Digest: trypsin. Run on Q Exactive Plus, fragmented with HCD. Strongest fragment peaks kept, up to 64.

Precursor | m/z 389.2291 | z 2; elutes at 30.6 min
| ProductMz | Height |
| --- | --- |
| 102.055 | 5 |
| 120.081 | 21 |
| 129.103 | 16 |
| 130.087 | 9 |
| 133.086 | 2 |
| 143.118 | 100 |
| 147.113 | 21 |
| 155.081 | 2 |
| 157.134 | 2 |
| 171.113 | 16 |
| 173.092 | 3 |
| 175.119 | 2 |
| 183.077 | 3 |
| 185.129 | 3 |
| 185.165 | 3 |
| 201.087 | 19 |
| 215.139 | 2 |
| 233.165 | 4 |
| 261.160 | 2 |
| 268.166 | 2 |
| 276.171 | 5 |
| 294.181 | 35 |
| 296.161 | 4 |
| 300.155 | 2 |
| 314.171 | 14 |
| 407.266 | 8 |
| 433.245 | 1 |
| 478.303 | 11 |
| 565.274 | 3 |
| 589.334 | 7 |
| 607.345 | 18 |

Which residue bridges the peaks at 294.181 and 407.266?
Between the peaks lies a gap of 113.085, matching leucine or isoleucine (L/I), for which the residue mass is 113.084.

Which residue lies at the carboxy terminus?
The residue is lysine (K).

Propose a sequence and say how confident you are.
1) GLEALFK (99%)

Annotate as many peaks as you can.
102.055 is Imm-E, 120.081 is Imm-F, 129.103 is y1-H2O, 130.087 is y1-NH3, 143.118 is a2, 147.113 is y1, 157.134 is int. AL-CO, 171.113 is b2, 173.092 is int. EA-CO, 183.077 is int. EA-H2O, 185.129 is int. AL, 201.087 is int. EA, 233.165 is int. LF-CO, 261.160 is int. LF, 276.171 is y2-H2O, 294.181 is y2, 296.161 is int. LEA-H2O, 300.155 is b3, 314.171 is int. LEA, 407.266 is y3, 478.303 is y4, 589.334 is y5-H2O, 607.345 is y5

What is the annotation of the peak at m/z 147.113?
m/z: 147.113 | Ion: y1 | Description: the last residue (K), charge 1+

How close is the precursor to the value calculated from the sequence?
Error +0.5 ppm vs. calculated m/z 389.2289.

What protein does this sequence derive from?
Exosortase (A1355_23030, A0A177NUT6, Methylomonas koyamae), residues 477 to 483 (not unique: other genes encoding it, 2).

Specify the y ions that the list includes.
y1, y2, y3, y4 and y5.